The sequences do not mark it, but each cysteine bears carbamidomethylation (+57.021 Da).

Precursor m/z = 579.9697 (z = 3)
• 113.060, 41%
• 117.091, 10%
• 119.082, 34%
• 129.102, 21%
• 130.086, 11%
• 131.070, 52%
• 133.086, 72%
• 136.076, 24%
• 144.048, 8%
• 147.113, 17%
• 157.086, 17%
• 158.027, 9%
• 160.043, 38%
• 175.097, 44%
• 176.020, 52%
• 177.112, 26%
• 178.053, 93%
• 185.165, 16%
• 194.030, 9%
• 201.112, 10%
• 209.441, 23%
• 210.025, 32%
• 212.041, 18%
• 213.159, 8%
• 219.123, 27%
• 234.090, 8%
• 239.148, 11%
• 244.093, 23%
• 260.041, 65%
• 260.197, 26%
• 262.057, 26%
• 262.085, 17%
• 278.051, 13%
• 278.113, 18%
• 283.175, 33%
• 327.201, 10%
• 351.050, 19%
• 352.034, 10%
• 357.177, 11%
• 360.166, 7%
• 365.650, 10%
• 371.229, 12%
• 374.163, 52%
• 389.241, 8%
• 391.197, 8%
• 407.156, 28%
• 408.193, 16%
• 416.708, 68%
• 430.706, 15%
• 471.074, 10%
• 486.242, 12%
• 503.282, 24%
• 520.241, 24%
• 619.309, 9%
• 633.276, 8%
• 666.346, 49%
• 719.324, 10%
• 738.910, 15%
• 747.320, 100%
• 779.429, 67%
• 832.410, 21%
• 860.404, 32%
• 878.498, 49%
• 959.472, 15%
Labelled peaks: 147.113 (y1) | 260.197 (y2) | 389.241 (y3) | 503.282 (y4) | 666.346 (y5) | 779.429 (y6) | 878.498 (y7) | 738.910 (y12++) | 262.085 (b2) | 633.276 (b5) | 747.320 (b6) | 374.163 (b6++) | 860.404 (b7) | 430.706 (b7++) | 959.472 (b8) | 129.102 (y1-H2O) | 130.086 (y1-NH3) | 371.229 (y3-H2O) | 365.650 (b6-NH3++) | 234.090 (a2) | 719.324 (a6) | 832.410 (a7) | 327.201 (int(NIV)) | 357.177 (int(NEL)) | 391.197 (int(IYN)) | 407.156 (int(YNE)) | 486.242 (int(TRNN)) | 520.241 (int(IYNE)) | 136.076 (Imm-Y)
What it could be:
1) TCTRNNIVIYNELK: 0.99
Mods: only the fixed ones | Calculated monoisotopic mass: 1736.8880 Da | Explained intensity: 42% | Backbone bonds with an ion: 10 of 13 | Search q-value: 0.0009 | Precursor neutral mass: 1736.887 Da | Order taken from the database: T1-C2, T3-N5

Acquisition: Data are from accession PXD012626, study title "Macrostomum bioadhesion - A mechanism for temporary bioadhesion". The analysed material came from Macrostomum lignano. Sample details: strain: DV1; material: adhesive footprints. Proteins were cut into peptides with trypsin. The instrument was Q Exactive, and the fragmentation method was HCD.